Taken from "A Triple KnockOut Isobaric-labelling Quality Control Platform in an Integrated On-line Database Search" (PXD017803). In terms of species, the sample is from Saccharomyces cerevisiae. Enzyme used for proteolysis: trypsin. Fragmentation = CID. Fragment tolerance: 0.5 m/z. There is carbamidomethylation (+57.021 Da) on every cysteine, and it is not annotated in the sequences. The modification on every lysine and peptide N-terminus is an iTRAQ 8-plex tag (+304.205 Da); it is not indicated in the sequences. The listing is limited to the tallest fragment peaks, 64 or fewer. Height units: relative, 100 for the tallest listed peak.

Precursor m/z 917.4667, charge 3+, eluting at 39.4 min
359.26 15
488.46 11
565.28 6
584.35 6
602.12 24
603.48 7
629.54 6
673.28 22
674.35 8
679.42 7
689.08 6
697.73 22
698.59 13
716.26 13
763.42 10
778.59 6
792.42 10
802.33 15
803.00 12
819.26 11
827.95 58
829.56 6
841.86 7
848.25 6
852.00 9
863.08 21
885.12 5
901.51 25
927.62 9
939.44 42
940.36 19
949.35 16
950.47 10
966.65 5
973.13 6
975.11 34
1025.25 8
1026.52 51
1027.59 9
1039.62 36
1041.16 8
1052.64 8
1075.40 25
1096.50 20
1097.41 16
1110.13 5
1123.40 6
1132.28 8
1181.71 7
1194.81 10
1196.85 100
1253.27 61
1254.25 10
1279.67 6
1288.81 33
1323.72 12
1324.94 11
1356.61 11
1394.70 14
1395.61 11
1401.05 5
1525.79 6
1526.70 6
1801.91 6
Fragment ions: 1196.85 (b18²⁺), 1253.27 (b19²⁺), 827.95 (b12²⁺), 1026.52 (b6), 939.44 (b5), 1039.62 (b15²⁺), 975.11 (b14²⁺), 1288.81 (b20²⁺), 901.51 (b13²⁺), 1075.40 (b16²⁺), 602.12 (y5), 697.73 (b10²⁺), 673.28 (y6), 863.08 (y15²⁺), 1096.50 (y9), 940.36 (b5 isotope), 949.35 (y8), 1097.41 (y9 isotope), 359.26 (y3), 802.33 (y7), 1394.70 (b10), 1323.72 (b9), 1395.61 (b10 isotope), 1356.61 (y11), 763.42 (b11²⁺), 792.42 (b4), 950.47 (y8 isotope), 1027.59 (b6 isotope), 1132.28 (b17²⁺), 674.35 (y6 isotope), 679.42 (b3), 1279.67 (b20-H2O²⁺), 1526.70 (b11 isotope), 584.35 (y5-H2O), 1801.91 (b13), 1525.79 (b11), 565.28 (b2)
Assignment: LFNLFSPAEAMEFFEANEIAR
Match probability: 99%
Modified residues: only the fixed ones
Precursor mass error: +2.0 ppm
Explained intensity: 79%
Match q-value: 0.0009
Protein: 25S rRNA (cytosine(2870)-C(5))-methyltransferase (NOP2, P40991)
Residues: 249-269
Taxon: Saccharomyces cerevisiae
Order not shown by the fragments: L1-F2, P7-E9